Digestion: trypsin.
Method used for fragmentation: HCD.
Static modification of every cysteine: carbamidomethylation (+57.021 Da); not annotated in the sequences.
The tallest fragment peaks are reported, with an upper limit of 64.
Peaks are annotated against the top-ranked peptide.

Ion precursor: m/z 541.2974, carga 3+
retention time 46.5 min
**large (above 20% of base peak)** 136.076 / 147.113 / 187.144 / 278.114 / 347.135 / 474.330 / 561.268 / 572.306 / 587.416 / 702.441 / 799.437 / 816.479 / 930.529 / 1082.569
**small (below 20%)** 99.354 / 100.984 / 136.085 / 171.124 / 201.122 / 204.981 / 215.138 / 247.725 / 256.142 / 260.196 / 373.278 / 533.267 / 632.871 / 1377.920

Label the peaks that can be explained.
147.113 (y1), 260.196 (y2), 373.278 (y3), 187.144 (y3^2), 474.330 (y4), 587.416 (y5), 702.441 (y6), 816.479 (y7), 930.529 (y8), 278.114 (b2), 347.135 (b3-H2O), 561.268 (b5-H2O), 201.122 (internal SL), 215.138 (internal LT), 136.076 (Y immonium)

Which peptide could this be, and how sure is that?
YNSLTINNDITLLK [high, 99%]

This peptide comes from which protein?
Chymotrypsinogen A (P00766, Bos taurus), residues 94 to 107; the same sequence is also encoded elsewhere (other genes: 1).

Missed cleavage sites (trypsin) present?
None were missed.

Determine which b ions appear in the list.
b2.

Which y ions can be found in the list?
y1, y2, y3, y4, y5, y6, y7 and y8.